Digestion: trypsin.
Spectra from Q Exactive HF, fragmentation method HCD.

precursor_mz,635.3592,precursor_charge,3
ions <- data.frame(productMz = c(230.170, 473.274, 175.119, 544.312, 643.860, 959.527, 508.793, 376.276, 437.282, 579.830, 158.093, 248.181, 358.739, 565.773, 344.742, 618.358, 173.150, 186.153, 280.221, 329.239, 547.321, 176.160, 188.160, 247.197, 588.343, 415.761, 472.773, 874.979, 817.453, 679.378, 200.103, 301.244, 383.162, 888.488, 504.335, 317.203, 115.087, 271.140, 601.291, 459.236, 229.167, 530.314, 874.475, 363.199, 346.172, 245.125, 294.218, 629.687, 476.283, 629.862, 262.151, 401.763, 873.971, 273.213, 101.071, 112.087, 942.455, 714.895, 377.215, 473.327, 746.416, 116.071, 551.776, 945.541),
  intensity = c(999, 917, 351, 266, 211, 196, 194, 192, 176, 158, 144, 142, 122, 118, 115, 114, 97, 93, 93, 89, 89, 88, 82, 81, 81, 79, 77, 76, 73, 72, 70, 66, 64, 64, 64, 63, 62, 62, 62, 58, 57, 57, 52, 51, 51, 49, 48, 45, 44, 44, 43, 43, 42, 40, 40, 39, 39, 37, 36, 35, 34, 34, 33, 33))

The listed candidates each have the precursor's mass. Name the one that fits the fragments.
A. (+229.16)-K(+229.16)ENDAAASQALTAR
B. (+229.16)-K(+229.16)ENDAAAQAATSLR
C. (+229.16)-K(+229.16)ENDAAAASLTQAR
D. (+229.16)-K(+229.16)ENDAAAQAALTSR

(D)
Ion matches (b and y): 13 for A, 19 for B, 14 for C and 21 for D.

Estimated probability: 99%
Peak assignments: [(175.119, "y(1) +R"), (262.151, "y(2) +S"), (363.199, "y(3) +T"), (476.283, "y(4) +L"), (547.321, "y(5) +A"), (618.358, "y(6) +A"), (746.416, "y(7) +Q"), (817.453, "y(8) +A"), (888.488, "y(9) +A"), (959.527, "y(10) +A"), (294.218, "b(1)²⁺ +(+229.16)-K(+229.16)"), (358.739, "b(2)²⁺ +E"), (415.761, "b(3)²⁺ +N"), (945.541, "b(4) +D"), (473.274, "b(4)²⁺"), (508.793, "b(5)²⁺ +A"), (544.312, "b(6)²⁺ +A"), (579.830, "b(7)²⁺ +A"), (643.860, "b(8)²⁺ +Q"), (679.378, "b(9)²⁺ +A"), (714.895, "b(10)²⁺ +A"), (158.093, "y(1)-NH3"), (245.125, "y(2)-NH3"), (346.172, "y(3)-NH3"), (629.687, "p-NH3³⁺"), (200.103, "int AQ"), (271.140, "int AAQ"), (101.071, "Q immonium"), (112.087, "R-NH3 immonium"), (230.170, "whole tag")]